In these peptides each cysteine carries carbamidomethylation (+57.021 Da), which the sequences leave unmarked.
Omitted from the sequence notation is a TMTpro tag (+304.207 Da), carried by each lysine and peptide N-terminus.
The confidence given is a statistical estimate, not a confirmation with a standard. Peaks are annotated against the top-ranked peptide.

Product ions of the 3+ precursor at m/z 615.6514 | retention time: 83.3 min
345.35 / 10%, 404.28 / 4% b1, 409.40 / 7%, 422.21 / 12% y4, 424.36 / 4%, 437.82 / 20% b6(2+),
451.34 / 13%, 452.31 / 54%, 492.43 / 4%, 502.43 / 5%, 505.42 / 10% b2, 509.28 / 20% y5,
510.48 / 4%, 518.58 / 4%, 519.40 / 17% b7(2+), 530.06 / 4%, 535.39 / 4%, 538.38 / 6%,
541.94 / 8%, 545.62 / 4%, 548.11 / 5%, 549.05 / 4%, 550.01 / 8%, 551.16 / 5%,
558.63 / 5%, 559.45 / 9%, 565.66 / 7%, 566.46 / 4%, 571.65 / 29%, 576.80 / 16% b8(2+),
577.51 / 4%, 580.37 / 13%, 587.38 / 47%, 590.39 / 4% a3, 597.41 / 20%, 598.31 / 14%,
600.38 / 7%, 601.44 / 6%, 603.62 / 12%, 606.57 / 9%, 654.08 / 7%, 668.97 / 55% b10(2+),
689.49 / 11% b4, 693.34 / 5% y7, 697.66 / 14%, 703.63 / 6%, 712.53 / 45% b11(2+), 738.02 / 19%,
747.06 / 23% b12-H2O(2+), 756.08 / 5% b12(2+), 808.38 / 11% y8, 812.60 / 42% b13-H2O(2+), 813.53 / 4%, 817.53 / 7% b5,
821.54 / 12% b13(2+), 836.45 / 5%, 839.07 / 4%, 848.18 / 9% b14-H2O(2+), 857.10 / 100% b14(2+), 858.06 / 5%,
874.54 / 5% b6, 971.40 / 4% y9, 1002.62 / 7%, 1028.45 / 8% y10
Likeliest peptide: VTIAQGYDALSSMAN
Estimated probability: 99%
Modified residues: only the fixed ones
Calculated mass: 1843.9311 Da
Mass error: +0.7 ppm
Share of listed intensity explained: 52%
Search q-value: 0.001
From protein: NAD(P) transhydrogenase, mitochondrial (NNT, Q13423)
Measured neutral mass: 1843.932 Da
Specificity: one end was not made by the enzyme

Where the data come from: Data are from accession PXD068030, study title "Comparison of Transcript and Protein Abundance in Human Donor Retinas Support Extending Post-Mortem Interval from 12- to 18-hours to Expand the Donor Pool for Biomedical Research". Biological source: Homo sapiens. Sample details: material: retina (macular punch inferior to fovea); mixed in multiplex: post-mortem interval 12 h and 18 h, 7 donors; fraction: high pH fraction 27% acetonitrile. The proteins had been digested by trypsin. Note that the data were acquired on Orbitrap Eclipse with CID fragmentation. Fragment m/z values are accurate only to about 0.5.